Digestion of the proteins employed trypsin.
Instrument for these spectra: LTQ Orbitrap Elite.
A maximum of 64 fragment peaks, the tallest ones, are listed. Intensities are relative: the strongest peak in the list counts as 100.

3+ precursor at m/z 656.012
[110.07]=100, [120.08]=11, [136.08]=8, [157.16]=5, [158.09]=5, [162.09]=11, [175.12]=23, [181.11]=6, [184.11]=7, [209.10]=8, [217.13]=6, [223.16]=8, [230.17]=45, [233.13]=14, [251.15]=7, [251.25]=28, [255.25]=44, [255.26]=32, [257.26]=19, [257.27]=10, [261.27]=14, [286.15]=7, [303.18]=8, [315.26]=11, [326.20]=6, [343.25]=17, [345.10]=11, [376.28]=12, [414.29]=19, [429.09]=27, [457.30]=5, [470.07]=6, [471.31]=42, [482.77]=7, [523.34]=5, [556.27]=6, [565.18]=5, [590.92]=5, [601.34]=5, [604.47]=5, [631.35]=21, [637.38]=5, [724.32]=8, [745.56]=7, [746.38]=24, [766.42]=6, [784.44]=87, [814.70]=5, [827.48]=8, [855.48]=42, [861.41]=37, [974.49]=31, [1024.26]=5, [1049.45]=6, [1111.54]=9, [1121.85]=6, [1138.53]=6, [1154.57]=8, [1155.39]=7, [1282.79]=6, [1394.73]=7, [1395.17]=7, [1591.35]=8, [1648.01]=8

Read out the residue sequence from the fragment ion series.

The precursor has m/z 656.012 and charge 3+, which gives a neutral mass of 1965.014 Da.

Reading from the C-terminal end, the y series starts at water plus a proton (19.018):
y1 175.12: +156.10 = R
y2 303.18: +128.06 = Q
y(n) 631.35: +328.17 = a gap, not read here
y(n) 746.38: +115.03 = D
y(n) 861.41: +115.03 = D
y(n) 974.49: +113.08 = L/I
y(n) 1111.54: +137.05 = H
Subtract the last y ion from the whole peptide (MH+): 854.48 = a gap, not read here

b ions, from the N-terminus, starting at a proton (1.007):
b1 343.25: +342.24 = L/I with the terminal +229.16
b2 414.29: +71.04 = A
b3 471.31: +57.02 = G
b(n) 784.44: +313.13 = a gap, not read here
b(n) 855.48: +71.04 = A

The steps fix (tmt)-LAG<313.13>AHLDD<328.17>QR, where a mass stands for residues that they leave open. Any L could be I.

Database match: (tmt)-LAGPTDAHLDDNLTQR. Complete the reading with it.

Gap 313.13 -> PTD (313.127)
Gap 328.17 -> NLT (328.175)
Peptide mass: 1965.012 Da (calculated).

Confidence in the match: 99%
Ion assignments: 175.12 (y(1)); 303.18 (y(2)); 631.35 (y(5)); 746.38 (y(6)); 861.41 (y(7)); 974.49 (y(8)); 1111.54 (y(9)); 556.27 (y(9)(2+)); 343.25 (b(1)); 414.29 (b(2)); 471.31 (b(3)); 784.44 (b(6)); 855.48 (b(7)); 158.09 (y(1)-NH3); 286.15 (y(2)-NH3); 766.42 (b(6)-H2O); 315.26 (a(1)); 827.48 (a(7)); 181.11 (AH-CO internal); 209.10 (AH internal); 223.16 (HL-CO internal); 251.15 (HL internal); 345.10 (DDN internal); 110.07 (imm(H)); 230.17 (tag ion)